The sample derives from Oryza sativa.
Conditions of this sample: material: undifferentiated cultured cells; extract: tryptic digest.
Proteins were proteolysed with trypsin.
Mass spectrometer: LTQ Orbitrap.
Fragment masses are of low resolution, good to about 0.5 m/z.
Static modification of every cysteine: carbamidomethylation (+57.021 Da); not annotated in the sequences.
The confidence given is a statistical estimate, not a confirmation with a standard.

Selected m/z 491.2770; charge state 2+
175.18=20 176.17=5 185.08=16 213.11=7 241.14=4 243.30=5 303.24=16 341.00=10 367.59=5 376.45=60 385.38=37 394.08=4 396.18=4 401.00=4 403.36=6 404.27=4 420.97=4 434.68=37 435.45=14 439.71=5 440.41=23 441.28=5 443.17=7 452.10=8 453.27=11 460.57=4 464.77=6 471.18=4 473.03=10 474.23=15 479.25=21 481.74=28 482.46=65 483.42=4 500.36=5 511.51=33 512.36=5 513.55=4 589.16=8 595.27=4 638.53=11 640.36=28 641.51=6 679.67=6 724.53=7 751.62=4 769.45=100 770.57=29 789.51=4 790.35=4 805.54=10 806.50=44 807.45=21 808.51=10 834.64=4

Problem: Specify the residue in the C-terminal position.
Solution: R (arginine).

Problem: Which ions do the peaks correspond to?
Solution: y_1 at 175.18; y_2 at 303.24; y_3 at 440.41; y_4 at 511.51; y_5 at 640.36; y_6 at 769.45; y_6++ at 385.38; y_7++ at 434.68; b_2 at 213.11; b_4 at 471.18; b_4-H2O at 453.27; b_7-H2O at 789.51; a_2 at 185.08; precursor-H2O++ at 482.46; y_3 M+1 at 441.28; y_4 M+1 at 512.36; y_5 M+1 at 641.51; y_6 M+1 at 770.57

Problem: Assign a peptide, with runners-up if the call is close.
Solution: IVEEAHKR [firm]

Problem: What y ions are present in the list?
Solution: y1, y2, y3, y4, y5, y6 and y7.